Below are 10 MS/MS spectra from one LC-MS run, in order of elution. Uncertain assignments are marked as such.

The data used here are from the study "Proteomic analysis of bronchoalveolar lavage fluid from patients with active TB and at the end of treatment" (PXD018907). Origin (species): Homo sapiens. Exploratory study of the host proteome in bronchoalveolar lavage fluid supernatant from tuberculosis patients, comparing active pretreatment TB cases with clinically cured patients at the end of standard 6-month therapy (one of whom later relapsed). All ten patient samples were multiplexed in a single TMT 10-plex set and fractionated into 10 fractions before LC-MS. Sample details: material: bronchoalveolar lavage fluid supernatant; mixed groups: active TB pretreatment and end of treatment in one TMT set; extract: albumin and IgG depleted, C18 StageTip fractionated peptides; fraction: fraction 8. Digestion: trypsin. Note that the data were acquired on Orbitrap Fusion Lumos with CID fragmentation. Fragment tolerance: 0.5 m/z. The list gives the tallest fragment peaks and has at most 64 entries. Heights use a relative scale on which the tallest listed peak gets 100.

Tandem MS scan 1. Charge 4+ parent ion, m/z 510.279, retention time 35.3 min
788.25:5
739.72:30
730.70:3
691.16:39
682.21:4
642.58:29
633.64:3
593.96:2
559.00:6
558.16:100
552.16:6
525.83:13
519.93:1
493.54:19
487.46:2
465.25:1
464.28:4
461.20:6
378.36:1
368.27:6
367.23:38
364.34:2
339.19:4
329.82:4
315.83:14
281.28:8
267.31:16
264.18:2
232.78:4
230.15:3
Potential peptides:
1) (+229.16)-HPPPPPFQNQQRP(+15.99)PR	0.35
2) (+229.16)-HPPPPPFQNQQRPP(+15.99)R	0.35
Matched peaks, taking the likeliest candidate:
232.78	b2²⁺
281.28	b3²⁺
329.82	b4²⁺
339.19	a1
367.23	b1
464.28	b2
465.25	b2 13C
493.54	y12³⁺
525.83	y13³⁺
558.16	y14³⁺
642.58	y10²⁺
691.16	y11²⁺
739.72	y12²⁺
788.25	y13²⁺

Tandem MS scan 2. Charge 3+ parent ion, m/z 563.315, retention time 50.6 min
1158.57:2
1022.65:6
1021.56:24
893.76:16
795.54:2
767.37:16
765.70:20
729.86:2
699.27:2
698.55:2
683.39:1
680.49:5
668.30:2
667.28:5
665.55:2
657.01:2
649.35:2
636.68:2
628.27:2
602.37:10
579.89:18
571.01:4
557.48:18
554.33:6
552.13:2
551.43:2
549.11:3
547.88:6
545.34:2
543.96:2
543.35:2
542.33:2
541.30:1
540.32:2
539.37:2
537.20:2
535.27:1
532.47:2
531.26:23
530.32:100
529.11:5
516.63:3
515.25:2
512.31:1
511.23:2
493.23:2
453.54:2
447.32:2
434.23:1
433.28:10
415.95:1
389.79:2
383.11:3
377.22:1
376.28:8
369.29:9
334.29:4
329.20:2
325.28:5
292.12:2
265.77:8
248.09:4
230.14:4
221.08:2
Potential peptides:
1) (+229.16)-VSWYQQHPGK(+229.16)	0.99
Modified residues: a TMT 6/10/11-plex tag on the N-terminus and a TMT 6/10/11-plex tag on K10
Theoretical neutral mass: 1686.9248 Da
Stretches of unproven order: S2-W3, Y4-Q6
Matched peaks:
329.20	b1
334.29	y4²⁺
376.28	y1
377.22	y1 13C
433.28	y2
434.23	y2 13C
530.32	y3
531.26	y3 13C
557.48	prec-H2O³⁺
579.89	b7²⁺
602.37	b3
649.35	y4-H2O
657.01	b9²⁺
667.28	y4
668.30	y4 13C
680.49	y9²⁺
1021.56	b6
1022.65	b6 13C
1158.57	b7

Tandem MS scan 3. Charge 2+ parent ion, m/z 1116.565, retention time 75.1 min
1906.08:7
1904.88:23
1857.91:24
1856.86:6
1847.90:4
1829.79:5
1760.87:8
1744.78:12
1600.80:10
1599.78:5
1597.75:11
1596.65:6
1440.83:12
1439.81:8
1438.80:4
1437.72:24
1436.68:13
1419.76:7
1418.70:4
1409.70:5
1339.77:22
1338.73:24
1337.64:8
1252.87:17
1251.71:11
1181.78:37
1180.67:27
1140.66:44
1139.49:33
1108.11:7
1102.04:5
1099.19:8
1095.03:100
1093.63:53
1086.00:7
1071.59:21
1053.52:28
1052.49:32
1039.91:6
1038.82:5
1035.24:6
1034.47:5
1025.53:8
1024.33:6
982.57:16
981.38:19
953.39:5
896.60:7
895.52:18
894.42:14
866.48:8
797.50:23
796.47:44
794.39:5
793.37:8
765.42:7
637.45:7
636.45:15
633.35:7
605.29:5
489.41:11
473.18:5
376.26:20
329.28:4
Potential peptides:
1) (+229.16)-VGSC(+57.02)C(+57.02)TSASPTVC(+57.02)FLK(+229.16)	0.99
Modified residues: a TMT 6/10/11-plex tag on the N-terminus, carbamidomethylation on C4, carbamidomethylation on C5, carbamidomethylation on C13 and a TMT 6/10/11-plex tag on K16
Theoretical neutral mass: 2231.1154 Da
Stretches of unproven order: G2-S3, P10-T11
Matched peaks:
329.28	b1
376.26	y1
473.18	b3
489.41	y2
605.29	a4
633.35	b4
636.45	y3
637.45	y3 13C
765.42	a5
793.37	b5
794.39	b5 13C
796.47	y4
797.50	y4 13C
866.48	a6
894.42	b6
895.52	y5
896.60	y5 13C
953.39	a7
981.38	b7
1034.47	b8-H2O
1052.49	b8
1093.63	y7
1139.49	b9
1180.67	y8
1251.71	y9
1337.64	b11
1338.73	y10
1339.77	y10 13C
1418.70	b12-H2O
1436.68	b12
1439.81	y11
1596.65	b13
1599.78	y12
1829.79	y14-NH3
1856.86	b15

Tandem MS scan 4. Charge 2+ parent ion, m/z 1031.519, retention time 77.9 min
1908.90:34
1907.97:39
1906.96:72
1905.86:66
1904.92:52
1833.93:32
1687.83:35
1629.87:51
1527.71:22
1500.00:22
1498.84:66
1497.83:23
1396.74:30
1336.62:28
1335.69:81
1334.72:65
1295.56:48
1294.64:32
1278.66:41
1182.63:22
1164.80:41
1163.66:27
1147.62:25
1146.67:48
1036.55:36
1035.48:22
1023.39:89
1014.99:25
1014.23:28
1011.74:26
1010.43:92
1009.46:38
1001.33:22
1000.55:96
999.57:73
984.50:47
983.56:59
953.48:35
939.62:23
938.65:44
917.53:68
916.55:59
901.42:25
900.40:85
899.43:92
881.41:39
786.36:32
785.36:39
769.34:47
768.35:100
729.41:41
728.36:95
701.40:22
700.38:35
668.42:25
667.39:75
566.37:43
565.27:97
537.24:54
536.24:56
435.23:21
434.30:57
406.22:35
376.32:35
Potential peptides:
1) (+229.16)-GFMYGNQPGLTMC(+57.02)K(+229.16)	0.99
Modified residues: a TMT 6/10/11-plex tag on the N-terminus, carbamidomethylation on C13 and a TMT 6/10/11-plex tag on K14
Theoretical neutral mass: 2061.0252 Da
Stretches of unproven order: G1-F2, G9-L10
Matched peaks:
376.32	y1
406.22	a2
434.30	b2
435.23	b2 13C
536.24	y2
565.27	b3
566.37	b3 13C
667.39	y3
668.42	y3 13C
700.38	a4
728.36	b4
729.41	b4 13C
768.35	y4
769.34	y4 13C
785.36	b5
881.41	y5 or b6-H2O
899.43	b6
938.65	y6
939.62	y6 13C
1009.46	b7-H2O
1035.48	y7
1163.66	y8
1294.64	b10
1334.72	y10
1497.83	y11

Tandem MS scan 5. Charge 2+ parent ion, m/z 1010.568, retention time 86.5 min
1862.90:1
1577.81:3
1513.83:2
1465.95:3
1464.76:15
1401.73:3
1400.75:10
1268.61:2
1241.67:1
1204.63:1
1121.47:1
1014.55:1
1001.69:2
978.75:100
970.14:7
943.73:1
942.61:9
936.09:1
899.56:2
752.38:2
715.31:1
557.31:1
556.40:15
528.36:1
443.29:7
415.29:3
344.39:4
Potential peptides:
1) (+229.16)-NVLPVFDNLM(+15.99)QQK(+229.16)	0.99
Modified residues: a TMT 6/10/11-plex tag on the N-terminus, oxidation on M10 and a TMT 6/10/11-plex tag on K13
Theoretical neutral mass: 2019.1229 Da
Stretches of unproven order: P4-V5, N8-L9, M10-K13
Matched peaks:
344.39	b1
415.29	a2
443.29	b2
528.36	a3
556.40	b3
557.31	b3 13C
752.38	b5
899.56	b6
1014.55	b7
1241.67	b9
1268.61	y8
1464.76	y10
1465.95	y10 13C
1577.81	y11

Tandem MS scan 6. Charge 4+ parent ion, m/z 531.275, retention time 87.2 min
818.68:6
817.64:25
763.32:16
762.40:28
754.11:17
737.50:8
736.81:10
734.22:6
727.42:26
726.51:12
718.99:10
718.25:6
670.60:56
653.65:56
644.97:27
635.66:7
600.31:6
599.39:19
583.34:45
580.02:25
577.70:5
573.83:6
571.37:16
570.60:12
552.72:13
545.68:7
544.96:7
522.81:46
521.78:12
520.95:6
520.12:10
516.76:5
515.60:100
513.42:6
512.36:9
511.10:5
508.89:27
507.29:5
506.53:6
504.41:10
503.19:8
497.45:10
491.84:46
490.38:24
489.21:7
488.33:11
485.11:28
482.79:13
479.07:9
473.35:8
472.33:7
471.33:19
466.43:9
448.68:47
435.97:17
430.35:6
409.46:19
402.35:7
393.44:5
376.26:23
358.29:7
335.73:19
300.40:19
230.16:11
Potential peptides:
1) (+229.16)-AGLQAFFQVQEC(+57.02)NK(+229.16) with an aluminium ion in place of three protons (+23.958 Da); the site is not settled	0.90
Matched peaks:
376.26	y1
402.35	y4²⁺
466.43	y5²⁺
471.33	b3
473.35	y2-NH3
482.79	b7²⁺
490.38	y2
580.02	y7²⁺
599.39	b4
600.31	b4 13C
653.65	y8²⁺
670.60	b5
762.40	y10²⁺

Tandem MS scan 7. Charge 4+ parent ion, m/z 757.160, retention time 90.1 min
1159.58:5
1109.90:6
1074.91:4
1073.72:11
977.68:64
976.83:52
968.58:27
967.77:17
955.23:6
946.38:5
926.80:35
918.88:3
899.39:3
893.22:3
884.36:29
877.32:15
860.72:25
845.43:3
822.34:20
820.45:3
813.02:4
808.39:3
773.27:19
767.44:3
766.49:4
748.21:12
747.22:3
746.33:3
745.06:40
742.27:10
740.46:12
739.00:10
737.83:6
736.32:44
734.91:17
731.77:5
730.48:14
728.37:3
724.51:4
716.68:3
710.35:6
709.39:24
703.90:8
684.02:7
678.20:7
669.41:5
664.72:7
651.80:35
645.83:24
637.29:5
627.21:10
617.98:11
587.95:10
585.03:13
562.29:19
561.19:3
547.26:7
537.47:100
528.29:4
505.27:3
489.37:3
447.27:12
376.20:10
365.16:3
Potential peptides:
1) (+229.16)-GDLSGHFEHLM(+15.99)VALVTPPAVFDAK(+229.16)	0.50
2) (+229.16)-GDLSGHFEH(+15.99)LMVALVTPPAVFDAK(+229.16)	0.10
3) (+229.16)-GDLSGH(+15.99)FEHLMVALVTPPAVFDAK(+229.16)	0.10
Matched peaks, taking the likeliest candidate:
376.20	y1
447.27	y2
537.47	y8²⁺
562.29	y3
585.03	b14³⁺
587.95	y9²⁺
617.98	b15³⁺
651.80	b16³⁺
709.39	y4
710.35	y4 13C
773.27	b20³⁺
808.39	y5
820.45	b13²⁺
822.34	b21³⁺
860.72	b22³⁺
877.32	b14²⁺
884.36	b23³⁺
926.80	b15²⁺
976.83	b16²⁺
977.68	y16²⁺
1073.72	y8
1074.91	y8 13C

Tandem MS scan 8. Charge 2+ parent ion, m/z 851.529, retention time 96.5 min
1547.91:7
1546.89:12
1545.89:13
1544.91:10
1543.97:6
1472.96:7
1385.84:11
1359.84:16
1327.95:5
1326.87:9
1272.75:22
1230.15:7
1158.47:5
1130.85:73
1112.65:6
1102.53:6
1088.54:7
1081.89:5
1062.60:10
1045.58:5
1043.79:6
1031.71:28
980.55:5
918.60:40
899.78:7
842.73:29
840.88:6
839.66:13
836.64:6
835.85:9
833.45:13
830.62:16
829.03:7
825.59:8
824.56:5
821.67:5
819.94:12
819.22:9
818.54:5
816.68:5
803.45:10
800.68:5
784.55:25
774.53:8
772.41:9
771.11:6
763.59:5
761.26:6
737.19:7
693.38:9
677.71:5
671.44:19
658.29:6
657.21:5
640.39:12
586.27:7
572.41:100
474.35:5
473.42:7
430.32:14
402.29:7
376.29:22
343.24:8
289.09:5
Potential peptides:
1) (+229.16)-LSPIYN(+0.98)LVPVK(+229.16)	0.99
Modified residues: a TMT 6/10/11-plex tag on the N-terminus, deamidation on N6 and a TMT 6/10/11-plex tag on K11
Theoretical neutral mass: 1701.0482 Da
Stretches of unproven order: P3-I4, P9-V10
Matched peaks:
343.24	b1
376.29	y1
402.29	a2
430.32	b2
572.41	y3
640.39	b4
671.44	y4
784.55	y5
803.45	b5
842.73	prec-H2O²⁺
918.60	b6
1031.71	b7
1045.58	y7-NH3
1062.60	y7
1112.65	b8-H2O
1130.85	b8
1272.75	y9
1326.87	b10
1327.95	b10 13C
1359.84	y10

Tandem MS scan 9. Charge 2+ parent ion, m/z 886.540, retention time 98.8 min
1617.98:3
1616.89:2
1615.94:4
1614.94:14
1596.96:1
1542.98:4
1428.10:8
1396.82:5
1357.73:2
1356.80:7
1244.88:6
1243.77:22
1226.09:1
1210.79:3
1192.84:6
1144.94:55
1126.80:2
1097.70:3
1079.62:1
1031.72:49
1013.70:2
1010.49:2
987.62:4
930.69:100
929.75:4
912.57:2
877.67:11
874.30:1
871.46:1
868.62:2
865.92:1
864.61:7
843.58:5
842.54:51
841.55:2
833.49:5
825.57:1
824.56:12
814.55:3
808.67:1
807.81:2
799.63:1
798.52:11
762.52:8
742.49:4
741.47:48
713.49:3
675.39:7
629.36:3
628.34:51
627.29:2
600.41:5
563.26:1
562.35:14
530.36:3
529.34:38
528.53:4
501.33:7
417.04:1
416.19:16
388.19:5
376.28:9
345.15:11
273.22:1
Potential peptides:
1) (+229.16)-DALVLTPASLWK(+229.16)	0.99
Modified residues: a TMT 6/10/11-plex tag on the N-terminus and a TMT 6/10/11-plex tag on K12
Theoretical neutral mass: 1771.0650 Da
Stretches of unproven order: none
Matched peaks:
345.15	b1
376.28	y1
388.19	a2
416.19	b2
417.04	b2 13C
501.33	a3
529.34	b3
530.36	b3 13C
562.35	y2
563.26	y2 13C
600.41	a4
628.34	b4
629.36	b4 13C
675.39	y3
713.49	a5
741.47	b5
742.49	b5 13C
762.52	y4
814.55	a6
824.56	b6-H2O
825.57	b6-H2O 13C
833.49	y5
842.54	b6
843.58	b6 13C
877.67	prec-H2O²⁺
912.57	y6-H2O
930.69	y6
1010.49	b8
1013.70	y7-H2O
1031.72	y7
1079.62	b9-H2O
1097.70	b9
1144.94	y8
1192.84	b10-H2O
1210.79	b10
1243.77	y9
1244.88	y9 13C
1356.80	y10
1357.73	y10 13C
1396.82	b11

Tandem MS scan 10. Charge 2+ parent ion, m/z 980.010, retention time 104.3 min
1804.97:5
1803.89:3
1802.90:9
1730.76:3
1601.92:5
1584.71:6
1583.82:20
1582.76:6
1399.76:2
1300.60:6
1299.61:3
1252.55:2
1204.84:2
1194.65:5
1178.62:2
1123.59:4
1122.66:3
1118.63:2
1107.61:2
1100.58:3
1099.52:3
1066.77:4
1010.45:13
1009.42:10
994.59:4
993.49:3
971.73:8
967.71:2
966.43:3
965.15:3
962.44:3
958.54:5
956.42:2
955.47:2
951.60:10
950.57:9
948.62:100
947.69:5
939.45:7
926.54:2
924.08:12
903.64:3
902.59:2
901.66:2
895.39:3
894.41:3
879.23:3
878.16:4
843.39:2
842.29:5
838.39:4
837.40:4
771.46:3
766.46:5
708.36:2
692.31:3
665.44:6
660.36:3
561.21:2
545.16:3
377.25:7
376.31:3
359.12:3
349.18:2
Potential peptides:
1) (+229.16)-EW(+15.99)FWDLATGTMK(+229.16)	0.40
2) (+229.16)-EWFW(+15.99)DLATGTMK(+229.16)	0.30
Matched peaks, taking the likeliest candidate:
376.31	y1
561.21	b2
665.44	y4
708.36	b3
766.46	y5
837.40	y6
894.41	b4
950.57	y7
1009.42	b5
1122.66	b6
1582.76	y11-H2O
1583.82	b11 or y11-NH3